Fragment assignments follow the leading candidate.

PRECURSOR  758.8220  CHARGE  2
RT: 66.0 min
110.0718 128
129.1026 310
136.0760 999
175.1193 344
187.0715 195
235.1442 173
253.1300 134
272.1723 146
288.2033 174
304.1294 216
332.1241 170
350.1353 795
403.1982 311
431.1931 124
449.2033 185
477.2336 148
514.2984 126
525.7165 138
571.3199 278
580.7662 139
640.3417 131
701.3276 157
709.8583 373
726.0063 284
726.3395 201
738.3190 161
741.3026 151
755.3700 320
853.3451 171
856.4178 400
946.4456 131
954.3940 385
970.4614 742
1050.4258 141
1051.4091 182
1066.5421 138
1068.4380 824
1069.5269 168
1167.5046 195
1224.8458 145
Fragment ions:
175.1193	y1
288.2033	y2
514.2984	y4
571.3199	y5
738.3190	y6
853.3451	y7
954.3940	y8
1068.4380	y9
1167.5046	y10
187.0715	b2
350.1353	b3
449.2033	b4
640.3417	y6-H3PO4
755.3700	y7-H3PO4
856.4178	y8-H3PO4
970.4614	y9-H3PO4
1050.4258	y9-H2O
1051.4091	y9-NH3
525.7165	y9-H2O++
1069.5269	y10-H3PO4
332.1241	b3-H2O
431.1931	b4-H2O
136.0760	Y immonium
Candidate: EGYVNTDS[+79.9663]GPELR, probability 0.99
PTMs: phosphorylation on S8; Calculated mass: 1515.6243 Da; Precursor mass error: +3.4 ppm; Intensity explained: 69%; Bond coverage: 10 of 12; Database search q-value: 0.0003; Observed mass: 1515.629 Da; Termini: one end was not made by the enzyme

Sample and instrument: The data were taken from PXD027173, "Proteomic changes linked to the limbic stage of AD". In terms of species, the sample is from Homo sapiens. The sample: material: brain tissue, entorhinal cortex; clinical group: Alzheimer's disease (Braak stage III-IV); extract: Fe(III)-IMAC phosphopeptide enrichment. Enzyme: trypsin. MS/MS on Q Exactive HF, fragmentation by HCD.